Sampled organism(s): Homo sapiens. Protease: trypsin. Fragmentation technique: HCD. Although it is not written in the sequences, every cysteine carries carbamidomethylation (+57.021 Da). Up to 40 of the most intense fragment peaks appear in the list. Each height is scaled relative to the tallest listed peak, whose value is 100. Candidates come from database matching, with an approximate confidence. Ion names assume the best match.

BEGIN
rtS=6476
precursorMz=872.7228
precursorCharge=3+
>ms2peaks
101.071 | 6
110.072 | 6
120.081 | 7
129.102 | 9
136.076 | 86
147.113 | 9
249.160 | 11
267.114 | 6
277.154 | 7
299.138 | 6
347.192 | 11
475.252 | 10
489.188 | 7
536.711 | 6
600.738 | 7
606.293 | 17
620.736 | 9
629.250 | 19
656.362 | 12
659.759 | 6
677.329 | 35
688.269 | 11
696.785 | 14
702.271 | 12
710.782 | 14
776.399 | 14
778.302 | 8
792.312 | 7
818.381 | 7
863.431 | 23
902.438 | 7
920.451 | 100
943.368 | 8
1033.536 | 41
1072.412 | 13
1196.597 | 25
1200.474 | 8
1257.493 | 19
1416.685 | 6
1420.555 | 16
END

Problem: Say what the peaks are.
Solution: y1 (147.113) | y3 (347.192) | y4 (475.252) | y5 (606.293) | y6 (677.329) | y7 (776.399) | y8 (863.431) | y9 (920.451) | y10 (1033.536) | y11 (1196.597) | y13 (1416.685) | b4 (489.188) | b8 (943.368) | b9 (1072.412) | b9²⁺ (536.711) | b10 (1200.474) | b10²⁺ (600.738) | b11 (1257.493) | b11²⁺ (629.250) | b12 (1420.555) | b12²⁺ (710.782) | b13²⁺ (792.312) | y1-H2O (129.102) | y9-H2O (902.438) | b11-NH3²⁺ (620.736) | b12-NH3²⁺ (702.271) | a2 (267.114) | int YL-CO (249.160) | int YL (277.154) | Imm-Q (101.071) | Imm-H (110.072) | Imm-Y (136.076)

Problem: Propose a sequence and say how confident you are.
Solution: YMGHPDQNEQGYYLGSVAMQAEK [0.99]

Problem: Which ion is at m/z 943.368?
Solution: That peak, m/z 943.368, is b8: the first 8 residues (YMGHPDQN), charge 1+.

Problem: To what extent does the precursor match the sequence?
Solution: The theoretical value, m/z 872.7213, yields a relative error of +1.7 ppm.